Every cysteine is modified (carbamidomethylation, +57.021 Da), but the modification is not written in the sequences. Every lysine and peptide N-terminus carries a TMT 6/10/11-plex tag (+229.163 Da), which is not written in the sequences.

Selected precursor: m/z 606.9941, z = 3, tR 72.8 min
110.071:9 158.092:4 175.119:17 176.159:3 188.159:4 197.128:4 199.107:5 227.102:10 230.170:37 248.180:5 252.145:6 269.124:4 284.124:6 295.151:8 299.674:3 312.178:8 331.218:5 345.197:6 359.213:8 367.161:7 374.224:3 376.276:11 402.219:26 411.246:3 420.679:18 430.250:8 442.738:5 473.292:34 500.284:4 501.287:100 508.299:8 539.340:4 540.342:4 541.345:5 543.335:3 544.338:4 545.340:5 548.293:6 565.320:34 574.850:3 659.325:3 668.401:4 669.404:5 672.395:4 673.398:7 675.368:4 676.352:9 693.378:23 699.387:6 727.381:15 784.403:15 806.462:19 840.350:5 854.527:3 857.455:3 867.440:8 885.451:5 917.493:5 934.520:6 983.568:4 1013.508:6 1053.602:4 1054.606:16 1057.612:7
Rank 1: DGVPEGTQLQGPVHR, 99%
PTMs: only the fixed ones
Calculated monoisotopic mass: 1817.9587 Da
Precursor error: +1.0 ppm
Matched intensity: 71%
Bonds covered: 13 of 14
Stretches of unproven order: P4-E5
Peak assignments: 175.12 [y1]; 312.18 [y2]; 411.25 [y3]; 508.30 [y4]; 565.32 [y5]; 693.38 [y6]; 806.46 [y7]; 934.52 [y8]; 345.20 [b1]; 402.22 [b2]; 501.29 [b3]; 727.38 [b5]; 784.40 [b6]; 885.45 [b7]; 1013.51 [b8]; 158.09 [y1-NH3]; 295.15 [y2-NH3]; 548.29 [y5-NH3]; 676.35 [y6-NH3]; 917.49 [y8-NH3]; 867.44 [b7-H2O]; 374.22 [a2]; 473.29 [a3]; 699.39 [a5]; 857.46 [a7]; 197.13 [internal-VP]; 199.11 [internal-PE-CO]; 227.10 [internal-PE]; 284.12 [internal-PEG]; 110.07 [imm. H]; 230.17 [cleaved tag]

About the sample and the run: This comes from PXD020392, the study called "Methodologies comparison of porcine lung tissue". Organism(s): Sus scrofa domesticus. The sample: material: lung tissue; tmt mix: control and hydrogen sulfide inhalation lung samples; fraction: fraction 4. The proteins were cleaved with trypsin. Acquisition details: instrument Orbitrap Fusion Lumos, fragmentation HCD.